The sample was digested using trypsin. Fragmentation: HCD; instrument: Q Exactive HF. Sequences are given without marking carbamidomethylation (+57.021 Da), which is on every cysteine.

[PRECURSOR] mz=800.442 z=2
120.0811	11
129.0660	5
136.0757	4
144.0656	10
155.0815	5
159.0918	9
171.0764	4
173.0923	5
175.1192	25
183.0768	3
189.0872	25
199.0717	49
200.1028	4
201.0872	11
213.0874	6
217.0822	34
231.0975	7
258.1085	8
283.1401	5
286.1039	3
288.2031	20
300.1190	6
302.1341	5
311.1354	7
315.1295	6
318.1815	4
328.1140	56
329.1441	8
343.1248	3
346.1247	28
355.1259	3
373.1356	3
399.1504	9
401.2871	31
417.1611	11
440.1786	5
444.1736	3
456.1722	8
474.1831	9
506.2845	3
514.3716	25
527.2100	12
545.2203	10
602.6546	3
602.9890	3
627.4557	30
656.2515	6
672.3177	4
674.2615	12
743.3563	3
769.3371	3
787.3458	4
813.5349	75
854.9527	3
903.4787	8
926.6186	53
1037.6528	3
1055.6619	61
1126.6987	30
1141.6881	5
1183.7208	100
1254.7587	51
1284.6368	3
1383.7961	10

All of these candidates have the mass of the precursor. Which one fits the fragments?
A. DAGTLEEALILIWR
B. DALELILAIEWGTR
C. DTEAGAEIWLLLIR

Candidate C. The matched b and y ions number 3 for A, 1 for B and 19 for C.

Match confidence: high, 99%
Assigned peaks:
int. AG 129.0660
imm. W 159.0918
int. EA-28 173.0923
y1 175.1192
int. EA-18 183.0768
a2 189.0872
b2-18 199.0717
int. AGA 200.1028
int. EA 201.0872
int. TE-18 213.0874
b2 217.0822
int. TE 231.0975
int. EAG 258.1085
y2 288.2031
int. TEA 302.1341
b3-18 328.1140
int. EAGA 329.1441
b3 346.1247
b4-18 399.1504
y3 401.2871
b4 417.1611
b5-18 456.1722
b5 474.1831
y4 514.3716
b6-18 527.2100
b6 545.2203
y5 627.4557
b7-18 656.2515
b7 674.2615
b8-18 769.3371
b8 787.3458
y6 813.5349
y7 926.6186
y8-18 1037.6528
y8 1055.6619
y9 1126.6987
y10 1183.7208
y11 1254.7587
y12 1383.7961